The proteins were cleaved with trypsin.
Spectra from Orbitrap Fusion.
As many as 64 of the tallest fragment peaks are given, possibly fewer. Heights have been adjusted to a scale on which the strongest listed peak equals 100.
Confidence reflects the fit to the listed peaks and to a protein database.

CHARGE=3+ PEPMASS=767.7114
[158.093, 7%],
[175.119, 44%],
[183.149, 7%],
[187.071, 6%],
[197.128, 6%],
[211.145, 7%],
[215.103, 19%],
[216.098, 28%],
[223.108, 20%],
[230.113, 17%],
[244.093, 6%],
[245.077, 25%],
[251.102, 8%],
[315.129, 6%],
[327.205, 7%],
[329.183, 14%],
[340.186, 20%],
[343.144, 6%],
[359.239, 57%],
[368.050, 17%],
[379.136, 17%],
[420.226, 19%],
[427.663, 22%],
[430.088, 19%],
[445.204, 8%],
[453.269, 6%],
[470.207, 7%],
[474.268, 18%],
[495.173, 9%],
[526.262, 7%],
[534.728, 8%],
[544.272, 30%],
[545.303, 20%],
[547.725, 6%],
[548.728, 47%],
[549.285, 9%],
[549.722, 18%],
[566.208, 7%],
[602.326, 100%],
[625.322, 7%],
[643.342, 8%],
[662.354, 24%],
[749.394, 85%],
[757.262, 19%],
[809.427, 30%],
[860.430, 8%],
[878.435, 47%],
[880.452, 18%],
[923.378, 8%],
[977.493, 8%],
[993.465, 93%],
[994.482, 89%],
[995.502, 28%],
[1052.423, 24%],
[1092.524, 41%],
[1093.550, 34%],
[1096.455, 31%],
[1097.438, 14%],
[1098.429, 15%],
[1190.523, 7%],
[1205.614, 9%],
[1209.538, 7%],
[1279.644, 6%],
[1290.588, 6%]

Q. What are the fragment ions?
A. [(216.10, "b2"), (420.23, "y4"), (445.20, "b4"), (526.26, "b5-H2O"), (544.27, "b5"), (625.32, "b6-H2O"), (643.34, "b6"), (662.35, "y6"), (809.43, "y7"), (880.45, "y8"), (1190.52, "b11-H2O"), (1279.64, "y12"), (1290.59, "b12-NH3")]

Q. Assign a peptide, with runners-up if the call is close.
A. SQTQVVSYEDAVNAFIEACVK (confidence 0.90)

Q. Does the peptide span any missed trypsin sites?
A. None.

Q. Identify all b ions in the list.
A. b2, b4, b5 and b6.

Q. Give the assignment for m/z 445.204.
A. The peak at m/z 445.204 belongs to b4, i.e. the first 4 residues (SQTQ), charge 1+.